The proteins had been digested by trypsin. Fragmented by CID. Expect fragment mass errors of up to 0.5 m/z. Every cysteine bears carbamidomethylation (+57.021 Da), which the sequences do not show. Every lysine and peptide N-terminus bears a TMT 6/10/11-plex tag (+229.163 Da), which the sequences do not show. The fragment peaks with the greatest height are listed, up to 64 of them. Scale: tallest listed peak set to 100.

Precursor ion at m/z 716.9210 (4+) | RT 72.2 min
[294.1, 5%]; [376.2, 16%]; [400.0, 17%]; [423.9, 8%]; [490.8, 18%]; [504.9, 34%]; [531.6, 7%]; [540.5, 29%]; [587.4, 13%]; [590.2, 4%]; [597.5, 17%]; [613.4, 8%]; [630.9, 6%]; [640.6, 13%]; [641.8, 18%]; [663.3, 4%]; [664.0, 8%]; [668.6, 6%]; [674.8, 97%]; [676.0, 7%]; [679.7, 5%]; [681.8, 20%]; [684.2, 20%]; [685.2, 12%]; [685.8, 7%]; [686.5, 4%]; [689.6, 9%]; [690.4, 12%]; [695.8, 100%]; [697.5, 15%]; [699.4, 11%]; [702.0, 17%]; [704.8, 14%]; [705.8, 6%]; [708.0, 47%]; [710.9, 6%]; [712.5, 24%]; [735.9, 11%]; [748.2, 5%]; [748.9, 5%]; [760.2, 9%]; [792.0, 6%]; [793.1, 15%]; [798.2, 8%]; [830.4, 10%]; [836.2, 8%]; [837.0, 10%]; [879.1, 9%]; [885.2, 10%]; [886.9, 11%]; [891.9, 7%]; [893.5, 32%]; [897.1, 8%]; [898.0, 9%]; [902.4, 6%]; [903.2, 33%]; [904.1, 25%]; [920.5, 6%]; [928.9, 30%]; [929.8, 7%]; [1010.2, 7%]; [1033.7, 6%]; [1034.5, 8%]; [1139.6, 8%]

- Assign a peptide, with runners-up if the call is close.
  {"KPNPLANSNTSGYSELKK": 0.99}

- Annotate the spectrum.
  294.1 b(1)²⁺
376.2 y(1)
400.0 b(3)²⁺
423.9 y(3)²⁺
504.9 b(5)²⁺
540.5 b(6)²⁺
587.4 b(1)
597.5 b(7)²⁺
613.4 y(6)²⁺
712.5 precursor-H2O⁴⁺
735.9 y(9)²⁺
760.2 y(17)³⁺
792.0 b(11)²⁺
793.1 y(10)²⁺
837.0 y(11)²⁺
893.5 y(12)²⁺
928.9 y(13)²⁺
1010.2 b(15)²⁺
1034.5 y(15)²⁺
1139.6 y(17)²⁺

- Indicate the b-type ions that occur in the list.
  b1, b3, b5, b6, b7, b11 and b15.

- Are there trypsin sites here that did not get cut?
  1 in total, after K17.

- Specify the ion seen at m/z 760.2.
  The ion y(17)³⁺ gives the peak at m/z 760.2; it corresponds to the last 17 residues (PNPLANSNTSGYSELKK), charge 3+.